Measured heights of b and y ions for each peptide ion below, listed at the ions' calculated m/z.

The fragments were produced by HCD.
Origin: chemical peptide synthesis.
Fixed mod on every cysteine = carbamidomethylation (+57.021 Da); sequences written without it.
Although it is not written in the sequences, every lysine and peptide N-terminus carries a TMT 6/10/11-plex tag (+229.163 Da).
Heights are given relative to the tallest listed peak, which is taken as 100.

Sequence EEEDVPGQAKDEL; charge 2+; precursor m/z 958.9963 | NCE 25
732.325 100 b4
828.928 100 b11(2+)
831.393 75 b5
893.449 25 b12(2+)
1086.599 75 y8
1185.668 50 y9

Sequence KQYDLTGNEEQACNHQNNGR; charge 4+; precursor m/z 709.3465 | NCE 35
175.119 14 y1
232.140 9 y2
294.218 5 b1(2+)
346.183 10 y3
358.247 10 b2(2+)
363.176 19 y6(2+)
420.197 6 y7(2+)
439.779 6 b3(2+)
460.226 35 y4
497.292 100 b4(2+)
500.212 11 y8(2+)
535.731 10 y9(2+)
553.834 34 b5(2+)
587.428 4 b1
588.285 52 y5
599.760 4 y10(2+)
604.358 37 b6(2+)
632.869 38 b7(2+)
664.281 4 y11(2+)
689.890 70 b8(2+)
725.344 36 y6
749.700 6 b15(3+)
754.411 81 b9(2+)
792.387 8 b16(3+)
814.335 4 y14(2+)
818.933 68 b10(2+)
839.387 30 y7
864.859 4 y15(2+)
882.962 27 b11(2+)
887.422 6 b19(3+)
918.481 18 b12(2+)
921.401 4 y16(2+)
993.577 10 b4
998.496 5 b13(2+)
999.417 39 y8
1055.517 9 b14(2+)
1070.454 35 y9
1106.661 4 b5
1198.513 14 y10
1207.709 2 b6
1327.556 3 y11
1378.773 3 b8
1507.816 3 b9

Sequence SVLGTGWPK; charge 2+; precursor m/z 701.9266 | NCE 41
317.202 61 b1
376.276 20 y1
416.271 44 b2
473.328 100 y2
529.355 21 b3
586.376 17 b4
687.424 14 b5
716.429 9 y4
744.445 29 b6
817.477 3 y5
874.498 6 y6
930.525 6 b7
987.582 3 y7

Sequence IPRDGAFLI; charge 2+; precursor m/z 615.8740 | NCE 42
132.102 18 y1
245.186 24 y2
343.254 100 b1
356.221 76 b4(2+)
384.732 12 b5(2+)
392.254 1 y3
420.250 26 b6(2+)
493.785 49 b7(2+)
550.327 17 b8(2+)
596.408 2 b3
711.435 4 b4
768.457 3 b5
791.441 2 y7
839.494 12 b6
888.494 65 y8
986.562 15 b7
1099.646 1 b8

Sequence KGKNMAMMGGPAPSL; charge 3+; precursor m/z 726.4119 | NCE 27
132.102 1 y1
219.134 9 y2
294.218 1 b1(2+)
316.187 100 y3
387.224 1 y4
484.277 4 y5
541.298 2 y6
587.428 1 b1
623.899 2 b5(2+)
659.418 4 b6(2+)
724.938 11 b7(2+)
790.458 12 b8(2+)
818.969 14 b9(2+)
847.480 37 b10(2+)
896.006 5 b11(2+)
931.525 99 b12(2+)
1023.567 2 b14(2+)

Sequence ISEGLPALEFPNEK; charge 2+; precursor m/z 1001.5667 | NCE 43
343.254 47 b1
376.276 37 y1
430.286 26 b2
505.318 15 y2
559.329 44 b3
616.350 100 b4
619.361 9 y3
716.414 75 y4
729.434 54 b5
826.487 7 b6
863.482 20 y5
897.524 18 b7
992.525 5 y6
1010.608 7 b8
1105.609 4 y7
1139.651 9 b9
1176.646 1 y8
1273.699 6 y9
1286.719 2 b10